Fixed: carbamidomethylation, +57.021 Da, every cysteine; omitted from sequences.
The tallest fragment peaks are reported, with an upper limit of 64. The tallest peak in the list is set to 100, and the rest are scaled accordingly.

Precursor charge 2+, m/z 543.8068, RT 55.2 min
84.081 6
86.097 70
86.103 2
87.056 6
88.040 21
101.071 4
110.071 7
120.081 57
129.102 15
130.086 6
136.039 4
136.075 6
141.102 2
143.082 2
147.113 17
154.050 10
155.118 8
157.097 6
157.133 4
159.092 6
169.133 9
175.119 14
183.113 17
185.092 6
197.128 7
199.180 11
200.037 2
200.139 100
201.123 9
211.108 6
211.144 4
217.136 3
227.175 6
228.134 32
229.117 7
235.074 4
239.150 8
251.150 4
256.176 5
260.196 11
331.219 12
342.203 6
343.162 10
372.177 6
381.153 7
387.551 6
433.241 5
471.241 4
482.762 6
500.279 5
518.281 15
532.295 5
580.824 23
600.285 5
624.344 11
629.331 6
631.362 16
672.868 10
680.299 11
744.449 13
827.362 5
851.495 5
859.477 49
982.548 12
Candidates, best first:
* NLDLIEELK - 99%
Modified residues: none
Calculated mass: 1085.5968 Da
Mass error: +2.0 ppm
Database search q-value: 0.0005
Source protein: Uncharacterized protein (PSYICH_LOCUS1829, A0A9P0CFR6)
Residues: 139-147
Annotated peaks:
84.081 → imm K-NH3
86.097 → imm L/I
87.056 → a1
88.040 → imm D
129.102 → y1-H2O
130.086 → y1-NH3
147.113 → y1
199.180 → internal LI-CO
200.139 → a2
201.123 → internal LD-CO
211.108 → b2-NH3
227.175 → internal LI
228.134 → b2
229.117 → internal LD
260.196 → y2
342.203 → internal LDL
343.162 → b3
372.177 → internal IEE
471.241 → internal DLIE
518.281 → y4
631.362 → y5
744.449 → y6
859.477 → y7

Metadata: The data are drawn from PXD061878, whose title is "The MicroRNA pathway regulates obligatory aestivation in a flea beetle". The origin of the sample is Psylliodes chrysocephalus. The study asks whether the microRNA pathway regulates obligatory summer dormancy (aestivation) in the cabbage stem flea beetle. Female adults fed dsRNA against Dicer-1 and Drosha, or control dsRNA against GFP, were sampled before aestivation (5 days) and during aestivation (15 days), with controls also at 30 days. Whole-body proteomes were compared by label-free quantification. Recorded for this sample: material: whole body, adult females (pool of 4). Digestion of the proteins employed trypsin. The instrument was Q Exactive, and the fragmentation method was HCD.